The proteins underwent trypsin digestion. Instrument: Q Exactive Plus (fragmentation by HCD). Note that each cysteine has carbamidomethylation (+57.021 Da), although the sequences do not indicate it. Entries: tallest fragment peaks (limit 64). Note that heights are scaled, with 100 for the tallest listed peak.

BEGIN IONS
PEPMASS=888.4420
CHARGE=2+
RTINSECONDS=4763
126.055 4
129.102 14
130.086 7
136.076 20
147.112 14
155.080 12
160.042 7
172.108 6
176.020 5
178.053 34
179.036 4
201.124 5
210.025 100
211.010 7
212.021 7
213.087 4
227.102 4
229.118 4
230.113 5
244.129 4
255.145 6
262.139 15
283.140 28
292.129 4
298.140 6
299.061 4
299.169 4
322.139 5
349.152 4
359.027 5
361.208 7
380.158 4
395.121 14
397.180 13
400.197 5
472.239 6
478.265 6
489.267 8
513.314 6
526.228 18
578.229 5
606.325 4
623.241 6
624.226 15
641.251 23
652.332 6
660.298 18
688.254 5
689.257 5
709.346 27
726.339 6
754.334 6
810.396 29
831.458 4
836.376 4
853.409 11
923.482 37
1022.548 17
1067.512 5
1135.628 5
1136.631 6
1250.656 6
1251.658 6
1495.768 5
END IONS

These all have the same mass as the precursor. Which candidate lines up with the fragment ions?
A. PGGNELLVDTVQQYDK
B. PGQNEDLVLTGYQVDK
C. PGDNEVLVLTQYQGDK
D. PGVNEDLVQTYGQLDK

(B)

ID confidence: secure, 99%
Assigned peaks:
147.112 y_1
262.139 y_2
361.208 y_3
489.267 y_4
652.332 y_5
709.346 y_6
810.396 y_7
923.482 y_8
1022.548 y_9
1135.628 y_10
1250.656 y_11
155.080 b_2
283.140 b_3
397.180 b_4
526.228 b_5
641.251 b_6
754.334 b_7
853.409 b_8
129.102 y_1-H2O
130.086 y_1-NH3
244.129 y_2-H2O
472.239 y_4-NH3
380.158 b_4-NH3
623.241 b_6-H2O
624.226 b_6-NH3
836.376 b_8-NH3
255.145 a_3
726.339 a_7
201.124 int. DL-CO
229.118 int. DL
292.129 int. YQ
322.139 int. TGY
349.152 int. GYQ
136.076 Y immonium
1136.631 y_10 13C
1251.658 y_11 13C